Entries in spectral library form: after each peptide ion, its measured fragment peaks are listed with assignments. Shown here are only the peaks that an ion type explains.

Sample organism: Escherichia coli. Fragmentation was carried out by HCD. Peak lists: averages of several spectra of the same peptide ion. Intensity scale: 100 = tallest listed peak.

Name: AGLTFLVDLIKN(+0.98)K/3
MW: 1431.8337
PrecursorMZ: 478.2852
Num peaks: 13
101.071 70 a2
120.081 80 imm. F
129.066 56 b2
129.102 86 y1-H2O
130.086 28 y1-NH3
147.113 47 y1
242.150 58 b3
262.139 87 y2
390.234 53 y3
616.403 27 y5
731.430 79 y6
830.498 100 y7
943.583 62 y8
Confidence: confident, 99%

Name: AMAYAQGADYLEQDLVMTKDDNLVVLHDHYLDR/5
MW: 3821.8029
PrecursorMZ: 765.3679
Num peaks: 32
274.123 66 b3
409.192 22 a4
437.186 27 b4
478.224 43 y7²⁺
508.224 27 b5
534.766 34 y8²⁺
584.300 45 y9²⁺
633.835 36 y10²⁺
636.282 29 b6
651.668 25 y16³⁺
693.305 26 b7
695.347 54 y17³⁺
703.354 78 y5
728.367 49 y18³⁺
747.406 26 y12²⁺
804.407 58 y20³⁺
818.379 69 y6
847.095 52 y21³⁺
862.431 43 y14²⁺
879.365 66 b9
890.110 87 y22³⁺
926.475 40 y15²⁺
927.806 50 y23³⁺
955.439 94 y7
976.995 61 y16²⁺
1020.499 24 y25³⁺
1042.524 100 y17²⁺
1068.524 64 y8
1092.053 44 y18²⁺
1167.594 64 y9
1206.114 25 y20²⁺
1266.660 26 y10
Confidence: confident, 99%